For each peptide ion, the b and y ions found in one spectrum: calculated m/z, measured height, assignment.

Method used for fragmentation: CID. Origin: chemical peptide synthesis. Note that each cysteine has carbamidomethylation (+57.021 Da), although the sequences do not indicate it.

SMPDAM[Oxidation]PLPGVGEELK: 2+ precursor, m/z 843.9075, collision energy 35
mass = 260.20; height = 1; assignment = y2,
mass = 316.13; height = 1; assignment = b3,
mass = 389.24; height = 1; assignment = y3,
mass = 431.16; height = 4; assignment = b4,
mass = 471.27; height = 1; assignment = y9^2+,
mass = 502.20; height = 1; assignment = b5,
mass = 518.28; height = 3; assignment = y4,
mass = 575.30; height = 6; assignment = y5,
mass = 593.31; height = 1; assignment = y11^2+,
mass = 628.83; height = 1; assignment = y12^2+,
mass = 649.23; height = 14; assignment = b6,
mass = 674.37; height = 1; assignment = y6,
mass = 686.34; height = 1; assignment = y13^2+,
mass = 731.39; height = 2; assignment = y7,
mass = 734.87; height = 100; assignment = y14^2+,
mass = 746.28; height = 1; assignment = b7,
mass = 800.39; height = 2; assignment = y15^2+,
mass = 828.45; height = 26; assignment = y8,
mass = 859.37; height = 6; assignment = b8,
mass = 941.53; height = 1; assignment = y9,
mass = 956.42; height = 1; assignment = b9,
mass = 1013.44; height = 1; assignment = b10,
mass = 1038.58; height = 60; assignment = y10,
mass = 1112.51; height = 4; assignment = b11,
mass = 1169.53; height = 7; assignment = b12,
mass = 1185.62; height = 4; assignment = y11,
mass = 1256.66; height = 2; assignment = y12,
mass = 1298.58; height = 1; assignment = b13,
mass = 1371.68; height = 1; assignment = y13,
mass = 1427.62; height = 1; assignment = b14,
mass = 1468.74; height = 2; assignment = y14,
mass = 1540.70; height = 2; assignment = b15

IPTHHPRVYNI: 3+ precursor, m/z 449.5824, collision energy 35
mass = 132.10; height = 1; assignment = y1,
mass = 211.14; height = 2; assignment = b2,
mass = 225.13; height = 1; assignment = b4^2+,
mass = 246.14; height = 1; assignment = y2,
mass = 293.66; height = 2; assignment = b5^2+,
mass = 312.19; height = 1; assignment = b3,
mass = 381.22; height = 4; assignment = y6^2+,
mass = 409.21; height = 1; assignment = y3,
mass = 420.24; height = 1; assignment = b7^2+,
mass = 449.75; height = 1; assignment = y7^2+,
mass = 469.77; height = 1; assignment = b8^2+,
mass = 508.28; height = 1; assignment = y4,
mass = 518.28; height = 2; assignment = y8^2+,
mass = 551.30; height = 6; assignment = b9^2+,
mass = 568.80; height = 16; assignment = y9^2+,
mass = 586.31; height = 3; assignment = b5,
mass = 608.32; height = 93; assignment = b10^2+,
mass = 617.33; height = 100; assignment = y10^2+,
mass = 664.38; height = 1; assignment = y5,
mass = 683.36; height = 1; assignment = b6,
mass = 761.43; height = 3; assignment = y6,
mass = 839.46; height = 1; assignment = b7,
mass = 898.49; height = 1; assignment = y7,
mass = 1035.55; height = 1; assignment = y8

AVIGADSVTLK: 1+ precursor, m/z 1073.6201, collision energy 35
mass = 341.22; height = 7; assignment = b4,
mass = 361.24; height = 20; assignment = y3,
mass = 412.26; height = 14; assignment = b5,
mass = 460.31; height = 13; assignment = y4,
mass = 527.28; height = 20; assignment = b6,
mass = 547.34; height = 100; assignment = y5,
mass = 614.31; height = 20; assignment = b7,
mass = 662.37; height = 27; assignment = y6,
mass = 713.38; height = 19; assignment = b8,
mass = 733.41; height = 11; assignment = y7,
mass = 790.43; height = 55; assignment = y8,
mass = 814.43; height = 35; assignment = b9,
mass = 903.51; height = 53; assignment = y9,
mass = 927.51; height = 17; assignment = b10,
mass = 1002.58; height = 4; assignment = y10

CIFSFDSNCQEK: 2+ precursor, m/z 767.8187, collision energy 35
mass = 274.12; height = 25; assignment = b2,
mass = 276.16; height = 2; assignment = y2,
mass = 383.16; height = 1; assignment = y6^2+,
mass = 404.21; height = 5; assignment = y3,
mass = 421.19; height = 26; assignment = b3,
mass = 440.68; height = 1; assignment = y7^2+,
mass = 508.22; height = 10; assignment = b4,
mass = 514.21; height = 2; assignment = y8^2+,
mass = 557.73; height = 1; assignment = y9^2+,
mass = 564.24; height = 15; assignment = y4,
mass = 631.26; height = 13; assignment = y10^2+,
mass = 655.29; height = 7; assignment = b5,
mass = 678.29; height = 15; assignment = y5,
mass = 687.80; height = 2; assignment = y11^2+,
mass = 765.32; height = 1; assignment = y6,
mass = 770.32; height = 1; assignment = b6,
mass = 857.35; height = 3; assignment = b7,
mass = 880.35; height = 69; assignment = y7,
mass = 971.39; height = 4; assignment = b8,
mass = 1027.41; height = 45; assignment = y8,
mass = 1114.45; height = 74; assignment = y9,
mass = 1131.42; height = 4; assignment = b9,
mass = 1259.48; height = 4; assignment = b10,
mass = 1261.52; height = 100; assignment = y10,
mass = 1374.60; height = 1; assignment = y11,
mass = 1388.52; height = 8; assignment = b11

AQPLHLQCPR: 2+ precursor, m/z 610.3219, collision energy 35
mass = 175.12; height = 1; assignment = y1,
mass = 200.10; height = 3; assignment = b2,
mass = 272.17; height = 3; assignment = y2,
mass = 297.16; height = 2; assignment = b3,
mass = 330.70; height = 1; assignment = b6^2+,
mass = 337.18; height = 1; assignment = y5^2+,
mass = 394.72; height = 2; assignment = b7^2+,
mass = 405.71; height = 11; assignment = y6^2+,
mass = 410.24; height = 2; assignment = b4,
mass = 432.20; height = 4; assignment = y3,
mass = 462.25; height = 1; assignment = y7^2+,
mass = 510.77; height = 100; assignment = y8^2+,
mass = 523.27; height = 1; assignment = b9^2+,
mass = 547.30; height = 5; assignment = b5,
mass = 560.26; height = 12; assignment = y4,
mass = 574.80; height = 5; assignment = y9^2+,
mass = 660.38; height = 5; assignment = b6,
mass = 673.35; height = 9; assignment = y5,
mass = 788.44; height = 2; assignment = b7,
mass = 810.40; height = 13; assignment = y6,
mass = 923.49; height = 1; assignment = y7,
mass = 1020.54; height = 21; assignment = y8,
mass = 1045.52; height = 1; assignment = b9,
mass = 1148.60; height = 1; assignment = y9

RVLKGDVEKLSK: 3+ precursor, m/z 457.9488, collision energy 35
mass = 147.11; height = 7; assignment = y1,
mass = 185.13; height = 2; assignment = b3^2+,
mass = 234.14; height = 15; assignment = y2,
mass = 238.17; height = 1; assignment = y4^2+,
mass = 249.18; height = 4; assignment = b4^2+,
mass = 256.18; height = 5; assignment = b2,
mass = 277.69; height = 6; assignment = b5^2+,
mass = 302.69; height = 1; assignment = y5^2+,
mass = 335.21; height = 90; assignment = b6^2+,
mass = 347.23; height = 14; assignment = y3,
mass = 352.22; height = 43; assignment = y6^2+,
mass = 369.26; height = 43; assignment = b3,
mass = 384.74; height = 30; assignment = b7^2+,
mass = 409.73; height = 16; assignment = y7^2+,
mass = 438.25; height = 58; assignment = y8^2+,
mass = 449.26; height = 29; assignment = b8^2+,
mass = 475.32; height = 16; assignment = y4,
mass = 497.36; height = 49; assignment = b4,
mass = 502.29; height = 5; assignment = y9^2+,
mass = 513.31; height = 47; assignment = b9^2+,
mass = 554.38; height = 14; assignment = b5,
mass = 558.83; height = 2; assignment = y10^2+,
mass = 569.85; height = 100; assignment = b10^2+,
mass = 604.37; height = 57; assignment = y5,
mass = 608.37; height = 5; assignment = y11^2+,
mass = 613.37; height = 78; assignment = b11^2+,
mass = 669.40; height = 23; assignment = b6,
mass = 703.43; height = 34; assignment = y6,
mass = 768.47; height = 4; assignment = b7,
mass = 818.46; height = 3; assignment = y7,
mass = 875.48; height = 8; assignment = y8,
mass = 897.52; height = 6; assignment = b8

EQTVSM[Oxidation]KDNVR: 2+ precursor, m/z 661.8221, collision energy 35
mass = 258.11; height = 11; assignment = b2,
mass = 274.19; height = 9; assignment = y2,
mass = 359.16; height = 8; assignment = b3,
mass = 388.23; height = 34; assignment = y3,
mass = 389.70; height = 20; assignment = y6^2+,
mass = 458.22; height = 5; assignment = b4,
mass = 468.21; height = 3; assignment = b8^2+,
mass = 482.75; height = 7; assignment = y8^2+,
mass = 503.26; height = 24; assignment = y4,
mass = 533.27; height = 37; assignment = y9^2+,
mass = 545.26; height = 3; assignment = b5,
mass = 597.30; height = 56; assignment = y10^2+,
mass = 631.35; height = 76; assignment = y5,
mass = 692.29; height = 5; assignment = b6,
mass = 778.39; height = 9; assignment = y6,
mass = 820.39; height = 6; assignment = b7,
mass = 865.42; height = 100; assignment = y7,
mass = 935.41; height = 20; assignment = b8,
mass = 964.49; height = 23; assignment = y8,
mass = 1049.46; height = 3; assignment = b9,
mass = 1065.54; height = 28; assignment = y9,
mass = 1148.53; height = 4; assignment = b10,
mass = 1193.59; height = 1; assignment = y10

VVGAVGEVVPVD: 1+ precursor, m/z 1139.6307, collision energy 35
mass = 327.20; height = 1; assignment = b4,
mass = 330.17; height = 1; assignment = y3,
mass = 426.27; height = 3; assignment = b5,
mass = 429.23; height = 1; assignment = y4,
mass = 483.29; height = 1; assignment = b6,
mass = 528.30; height = 1; assignment = y5,
mass = 612.34; height = 17; assignment = b7,
mass = 657.35; height = 1; assignment = y6,
mass = 711.40; height = 58; assignment = b8,
mass = 714.37; height = 2; assignment = y7,
mass = 810.47; height = 100; assignment = b9,
mass = 813.44; height = 1; assignment = y8,
mass = 884.47; height = 1; assignment = y9,
mass = 907.52; height = 4; assignment = b10,
mass = 941.49; height = 2; assignment = y10,
mass = 1006.59; height = 15; assignment = b11,
mass = 1040.56; height = 1; assignment = y11

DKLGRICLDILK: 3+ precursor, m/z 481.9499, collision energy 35
mass = 147.11; height = 4; assignment = y1,
mass = 179.11; height = 1; assignment = b3^2+,
mass = 187.14; height = 1; assignment = y3^2+,
mass = 244.13; height = 5; assignment = b2,
mass = 260.20; height = 4; assignment = y2,
mass = 285.67; height = 1; assignment = b5^2+,
mass = 301.20; height = 1; assignment = y5^2+,
mass = 342.21; height = 1; assignment = b6^2+,
mass = 357.21; height = 5; assignment = b3,
mass = 373.28; height = 15; assignment = y3,
mass = 381.21; height = 1; assignment = y6^2+,
mass = 414.23; height = 1; assignment = b4,
mass = 422.23; height = 1; assignment = b7^2+,
mass = 478.77; height = 1; assignment = b8^2+,
mass = 488.31; height = 1; assignment = y4,
mass = 515.81; height = 1; assignment = y8^2+,
mass = 536.28; height = 14; assignment = b9^2+,
mass = 544.32; height = 39; assignment = y9^2+,
mass = 570.34; height = 3; assignment = b5,
mass = 592.83; height = 11; assignment = b10^2+,
mass = 600.86; height = 100; assignment = y10^2+,
mass = 601.39; height = 88; assignment = y5,
mass = 649.37; height = 12; assignment = b11^2+,
mass = 664.91; height = 2; assignment = y11^2+,
mass = 683.42; height = 1; assignment = b6,
mass = 761.42; height = 1; assignment = y6,
mass = 843.45; height = 1; assignment = b7,
mass = 874.51; height = 1; assignment = y7,
mass = 956.53; height = 1; assignment = b8,
mass = 1030.61; height = 1; assignment = y8,
mass = 1071.56; height = 1; assignment = b9,
mass = 1087.63; height = 1; assignment = y9,
mass = 1184.65; height = 1; assignment = b10

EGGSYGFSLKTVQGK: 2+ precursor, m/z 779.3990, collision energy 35
mass = 244.09; height = 1; assignment = b3,
mass = 331.12; height = 5; assignment = b4,
mass = 332.19; height = 22; assignment = y3,
mass = 387.25; height = 1; assignment = y7^2+,
mass = 431.26; height = 23; assignment = y4,
mass = 494.19; height = 4; assignment = b5,
mass = 504.30; height = 4; assignment = y9^2+,
mass = 532.31; height = 69; assignment = y5,
mass = 551.21; height = 6; assignment = b6,
mass = 564.27; height = 2; assignment = b11^2+,
mass = 614.34; height = 33; assignment = y11^2+,
mass = 657.86; height = 33; assignment = y12^2+,
mass = 660.40; height = 44; assignment = y6,
mass = 677.84; height = 7; assignment = b13^2+,
mass = 686.37; height = 37; assignment = y13^2+,
mass = 698.28; height = 5; assignment = b7,
mass = 706.35; height = 8; assignment = b14^2+,
mass = 714.88; height = 75; assignment = y14^2+,
mass = 773.49; height = 13; assignment = y7,
mass = 785.31; height = 1; assignment = b8,
mass = 860.52; height = 79; assignment = y8,
mass = 898.39; height = 8; assignment = b9,
mass = 1007.59; height = 33; assignment = y9,
mass = 1026.49; height = 9; assignment = b10,
mass = 1064.61; height = 100; assignment = y10,
mass = 1127.54; height = 12; assignment = b11,
mass = 1226.61; height = 27; assignment = b12,
mass = 1227.67; height = 29; assignment = y11,
mass = 1314.71; height = 1; assignment = y12,
mass = 1354.66; height = 26; assignment = b13,
mass = 1371.73; height = 2; assignment = y13,
mass = 1411.69; height = 7; assignment = b14,
mass = 1428.75; height = 1; assignment = y14